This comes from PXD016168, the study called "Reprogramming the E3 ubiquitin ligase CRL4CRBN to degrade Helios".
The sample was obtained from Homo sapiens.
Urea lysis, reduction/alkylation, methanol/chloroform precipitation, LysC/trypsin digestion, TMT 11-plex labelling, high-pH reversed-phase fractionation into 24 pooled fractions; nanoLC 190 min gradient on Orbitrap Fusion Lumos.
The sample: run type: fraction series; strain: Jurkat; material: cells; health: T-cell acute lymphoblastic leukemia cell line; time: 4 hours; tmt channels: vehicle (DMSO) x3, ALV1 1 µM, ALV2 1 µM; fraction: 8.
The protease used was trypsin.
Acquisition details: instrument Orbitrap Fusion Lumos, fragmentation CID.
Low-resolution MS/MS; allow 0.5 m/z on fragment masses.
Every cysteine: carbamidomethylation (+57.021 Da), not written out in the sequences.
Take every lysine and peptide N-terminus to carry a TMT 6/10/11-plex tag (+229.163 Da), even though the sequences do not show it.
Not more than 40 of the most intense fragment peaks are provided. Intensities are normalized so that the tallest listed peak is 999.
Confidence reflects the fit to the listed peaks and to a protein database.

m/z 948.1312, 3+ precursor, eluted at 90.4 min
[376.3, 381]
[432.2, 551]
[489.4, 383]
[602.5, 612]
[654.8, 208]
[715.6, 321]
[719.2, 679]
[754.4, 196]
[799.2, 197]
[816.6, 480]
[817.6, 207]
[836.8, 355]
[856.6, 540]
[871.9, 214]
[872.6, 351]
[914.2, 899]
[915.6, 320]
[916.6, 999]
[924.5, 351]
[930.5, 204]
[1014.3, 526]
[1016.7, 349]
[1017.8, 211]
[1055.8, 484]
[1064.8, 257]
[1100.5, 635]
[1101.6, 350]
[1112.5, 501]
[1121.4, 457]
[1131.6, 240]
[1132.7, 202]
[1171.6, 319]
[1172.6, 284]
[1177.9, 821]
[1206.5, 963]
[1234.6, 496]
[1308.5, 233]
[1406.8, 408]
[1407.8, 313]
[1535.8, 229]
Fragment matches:
ion	m/z
y(1) +K	376.3
y(2) +L	489.4
y(3) +L	602.5
y(4) +I	715.6
y(5) +T	816.6
y(7) +AE	1016.7
y(8) +D	1131.6
y(10) +CD	1406.8
y(12)^2+ +HQ	836.8
y(13)^2+ +A	871.9
y(20)^2+	1206.5
b(2) +SD	432.2
b(6)	754.4
b(9) +ACD	1100.5
b(10) +A	1171.6
b(11) +H	1308.5
b(11)^2+	654.8
b(12)^2+ +Q	719.2
b(13)^2+ +C	799.2
b(14)^2+ +D	856.6
b(15)^2+ +D	914.2
b(17)^2+ +AE	1014.3
b(18)^2+ +T	1064.8
b(19)^2+ +I	1121.4
y(19)^2+ or b(20)^2+	1177.9
y(5) isotope	817.6
y(7) isotope	1017.8
b(9) isotope	1101.6
y(8) isotope	1132.7
b(10) isotope	1172.6
y(10) isotope	1407.8
Proposed peptide: SDGPPAACDAHQCDDAETILLK (confident, 99%)
Modifications: only the fixed ones
Calculated monoisotopic mass: 2841.3679 Da
Precursor mass error: +1.4 ppm
Explained intensity: 76%
Protein's organism: Homo sapiens